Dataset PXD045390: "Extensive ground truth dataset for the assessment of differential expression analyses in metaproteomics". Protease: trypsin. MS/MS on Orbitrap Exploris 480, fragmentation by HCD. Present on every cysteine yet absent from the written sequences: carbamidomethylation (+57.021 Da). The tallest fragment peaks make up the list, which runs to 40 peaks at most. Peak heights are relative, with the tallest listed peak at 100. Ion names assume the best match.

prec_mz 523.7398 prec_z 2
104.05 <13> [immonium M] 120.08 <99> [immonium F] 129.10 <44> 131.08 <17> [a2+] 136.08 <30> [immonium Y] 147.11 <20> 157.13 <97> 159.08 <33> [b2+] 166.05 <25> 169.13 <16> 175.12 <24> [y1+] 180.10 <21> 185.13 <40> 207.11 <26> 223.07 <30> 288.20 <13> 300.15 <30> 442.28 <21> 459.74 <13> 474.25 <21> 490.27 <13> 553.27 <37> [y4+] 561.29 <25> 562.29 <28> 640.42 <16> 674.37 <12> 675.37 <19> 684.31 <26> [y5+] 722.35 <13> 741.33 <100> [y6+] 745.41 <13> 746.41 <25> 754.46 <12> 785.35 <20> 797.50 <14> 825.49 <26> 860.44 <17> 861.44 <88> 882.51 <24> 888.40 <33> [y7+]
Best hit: ASFGMYNTR, probability 99%
PTMs: none
Calculated monoisotopic mass: 1045.4651 Da
Intensity explained: 35%
Observed mass: 1045.465 Da
Further peaks fit a co-eluting peptide: ALDAISPETK (2+), giving 147.11: y1+, 185.13: b2+, 300.15: b3+, 474.25: y4+, 561.29: y5+, 674.37: y6+, 745.41: y7+, 860.44: y8+